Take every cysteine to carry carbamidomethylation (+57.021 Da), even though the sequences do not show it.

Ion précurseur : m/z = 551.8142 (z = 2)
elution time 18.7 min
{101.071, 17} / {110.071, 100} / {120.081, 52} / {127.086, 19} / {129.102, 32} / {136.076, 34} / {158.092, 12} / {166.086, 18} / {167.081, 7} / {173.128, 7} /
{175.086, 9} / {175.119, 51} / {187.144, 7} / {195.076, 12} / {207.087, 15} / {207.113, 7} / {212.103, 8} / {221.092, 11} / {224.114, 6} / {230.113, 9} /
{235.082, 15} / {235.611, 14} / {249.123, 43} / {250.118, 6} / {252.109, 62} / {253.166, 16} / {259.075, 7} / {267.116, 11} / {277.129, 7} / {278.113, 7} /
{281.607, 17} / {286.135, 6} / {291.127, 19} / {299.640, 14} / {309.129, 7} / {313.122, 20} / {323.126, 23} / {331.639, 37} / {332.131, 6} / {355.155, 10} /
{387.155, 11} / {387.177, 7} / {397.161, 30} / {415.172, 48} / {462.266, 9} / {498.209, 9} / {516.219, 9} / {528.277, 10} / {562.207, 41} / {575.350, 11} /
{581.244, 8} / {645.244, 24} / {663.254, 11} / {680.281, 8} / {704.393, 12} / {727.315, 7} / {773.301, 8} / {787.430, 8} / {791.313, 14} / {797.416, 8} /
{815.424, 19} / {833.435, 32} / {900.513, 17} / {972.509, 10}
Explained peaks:
mz,ion
175.119,y1 +R
462.266,y4 +SSL
575.350,y5 +I
704.393,y6 +E
833.435,y7 +E
528.277,b4
815.424,b7 +ISS
158.092,y1-NH3
972.509,y8-NH3
253.166,b2-NH3
797.416,b7-H2O
787.430,a7
Likeliest peptide: LREEISSLR
Est. probability: 0.99
Alternative assignments: -
PTMs: none
Formula: C46H83N15O16
Monoisotopic mass: 1101.6142 Da
Error: -0.3 ppm
Share of listed intensity explained: 17%
Cleavages seen: 6 of 8
Protein: MSP domain-containing protein (O3P69_018626, A0AAW0T2V0)
Neutral mass: 1101.614 Da
Residues whose order the peaks leave open: L1-R2

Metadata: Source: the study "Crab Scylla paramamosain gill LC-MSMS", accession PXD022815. Sample organism: Scylla paramamosain. Cleaved with trypsin. Instrument: Orbitrap Fusion Lumos (fragmentation by HCD).